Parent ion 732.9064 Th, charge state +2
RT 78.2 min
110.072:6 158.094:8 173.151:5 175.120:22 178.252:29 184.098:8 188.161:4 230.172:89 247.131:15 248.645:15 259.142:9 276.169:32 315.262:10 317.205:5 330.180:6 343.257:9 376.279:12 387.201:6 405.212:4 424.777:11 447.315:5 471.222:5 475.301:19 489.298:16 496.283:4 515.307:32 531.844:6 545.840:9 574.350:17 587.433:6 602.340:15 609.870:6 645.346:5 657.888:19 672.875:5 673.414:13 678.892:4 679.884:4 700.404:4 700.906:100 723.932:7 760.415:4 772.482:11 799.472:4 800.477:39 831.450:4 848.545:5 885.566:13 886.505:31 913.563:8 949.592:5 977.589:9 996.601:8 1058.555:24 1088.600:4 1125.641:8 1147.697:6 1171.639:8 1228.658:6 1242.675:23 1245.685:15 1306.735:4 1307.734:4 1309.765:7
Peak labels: 175.120 -> y1, 276.169 -> y2, 405.212 -> y3, 343.257 -> b1, 515.307 -> b3, 602.340 -> b4, 800.477 -> b6, 913.563 -> b7, 158.094 -> y1-NH3, 259.142 -> y2-NH3, 387.201 -> y3-H2O, 700.404 -> y6-CH4SO, 799.472 -> y7-CH4SO, 886.505 -> y8-CH4SO, 1058.555 -> y10-CH4SO, 996.601 -> b8-CH4SO, 1125.641 -> b9-CH4SO, 1171.639 -> b9-H2O, 315.262 -> a1, 772.482 -> a6, 885.566 -> a7, 700.906 -> precursor-CH4SO 2+, 230.172 -> intact tag
Matches: {"(+229.16)-IGDSVVIM(+15.99)ETR": "99%"}
Theoretical neutral mass: 1463.7857 Da
Error: +8.6 ppm
Matched intensity: 58%
Cleavages seen: 8 of 10
Protein's organism: Desulfitobacterium hafniense

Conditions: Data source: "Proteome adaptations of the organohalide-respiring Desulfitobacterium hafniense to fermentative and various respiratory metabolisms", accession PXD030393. Biological source: Desulfitobacterium hafniense DCB-2. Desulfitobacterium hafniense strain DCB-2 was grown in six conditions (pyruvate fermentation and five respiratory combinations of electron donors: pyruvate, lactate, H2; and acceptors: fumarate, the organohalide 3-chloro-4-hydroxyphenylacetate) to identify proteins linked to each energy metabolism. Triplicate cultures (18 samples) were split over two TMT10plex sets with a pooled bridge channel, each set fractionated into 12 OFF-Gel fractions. Recorded for this sample: strain: DCB-2; material: cells; extract: OFF-Gel peptide fraction; fraction: 02. Proteolysis was carried out with trypsin. Fragment spectra were generated by HCD and measured on Orbitrap Fusion Lumos.